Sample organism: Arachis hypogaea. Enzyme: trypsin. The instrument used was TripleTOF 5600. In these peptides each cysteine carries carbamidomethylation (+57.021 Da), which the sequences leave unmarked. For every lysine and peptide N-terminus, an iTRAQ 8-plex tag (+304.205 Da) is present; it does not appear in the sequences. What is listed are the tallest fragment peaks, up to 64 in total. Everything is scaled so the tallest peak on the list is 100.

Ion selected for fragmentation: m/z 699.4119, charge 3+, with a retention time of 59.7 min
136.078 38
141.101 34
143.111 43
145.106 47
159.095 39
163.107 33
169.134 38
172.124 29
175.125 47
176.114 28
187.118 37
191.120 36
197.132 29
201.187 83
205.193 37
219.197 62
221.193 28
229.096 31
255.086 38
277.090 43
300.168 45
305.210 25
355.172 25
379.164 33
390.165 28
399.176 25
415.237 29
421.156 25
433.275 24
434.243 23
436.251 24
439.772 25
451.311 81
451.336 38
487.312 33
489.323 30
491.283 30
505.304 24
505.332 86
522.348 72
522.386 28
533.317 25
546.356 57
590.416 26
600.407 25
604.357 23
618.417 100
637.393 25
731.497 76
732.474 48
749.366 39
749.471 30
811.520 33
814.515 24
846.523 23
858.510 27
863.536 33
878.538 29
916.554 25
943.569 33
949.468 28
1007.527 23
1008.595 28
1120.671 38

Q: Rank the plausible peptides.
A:
1. TVLIM(ox)ELINNIAK (confidence 99%)

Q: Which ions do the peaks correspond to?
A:
451.311 → y1 +K
522.348 → y2 +A
749.471 → y4 +NI
863.536 → y5 +N
505.332 → b2 +TV
618.417 → b3 +L
731.497 → b4 +I
878.538 → b5 +M(ox)
1120.671 → b7 +EL
732.474 → y4-NH3
487.312 → b2-H2O
600.407 → b3-H2O
590.416 → a3

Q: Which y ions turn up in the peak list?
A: y1, y2, y4 and y5.

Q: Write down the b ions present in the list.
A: b2, b3, b4, b5 and b7.